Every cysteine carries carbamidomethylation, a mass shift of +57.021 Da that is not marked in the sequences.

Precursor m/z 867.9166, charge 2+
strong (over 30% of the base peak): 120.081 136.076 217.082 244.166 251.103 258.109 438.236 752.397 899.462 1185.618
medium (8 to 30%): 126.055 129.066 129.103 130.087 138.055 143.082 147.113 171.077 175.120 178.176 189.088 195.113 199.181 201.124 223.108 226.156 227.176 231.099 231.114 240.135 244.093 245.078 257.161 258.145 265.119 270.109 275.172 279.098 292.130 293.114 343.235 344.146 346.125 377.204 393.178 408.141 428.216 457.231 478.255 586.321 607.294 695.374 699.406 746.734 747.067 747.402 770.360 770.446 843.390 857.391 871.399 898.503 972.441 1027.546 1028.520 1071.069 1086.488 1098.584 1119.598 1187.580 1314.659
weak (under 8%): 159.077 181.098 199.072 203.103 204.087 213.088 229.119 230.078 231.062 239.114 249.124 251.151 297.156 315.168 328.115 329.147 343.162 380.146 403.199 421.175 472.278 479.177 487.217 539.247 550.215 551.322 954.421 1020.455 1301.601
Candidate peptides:
1) AADYESAEQALNEVPK, 99%
Precursor error: +4.5 ppm
Intensity explained: 37%
Observed mass: 1733.819 Da
Peptide ends: one end was not made by the enzyme
Order taken from the database: none
Fragment annotation: y1-H2O+ (129.103), y1-NH3+ (130.087), Y immonium (136.076), b2+ (143.082), y1+ (147.113), y2-H2O+ (226.156), y2+ (244.166), b3+ (258.109), int(AEQ) (329.147), int(NEV) (343.162), y3+ (343.235), int(YES) (380.146), a4+ (393.178), int(DYE) (408.141), b4+ (421.175), int(ALNE) (428.216), y4+ (472.278), int(ADYE) (479.177), b5+ (550.215), y5+ (586.321), y6+ (699.406), y7+ (770.446), y8+ (898.503), y9+ (1027.546), y10+ (1098.584), y11+ (1185.618), y12+ (1314.659)

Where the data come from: Protease used: trypsin. Spectra from Orbitrap Fusion Lumos, fragmentation method HCD.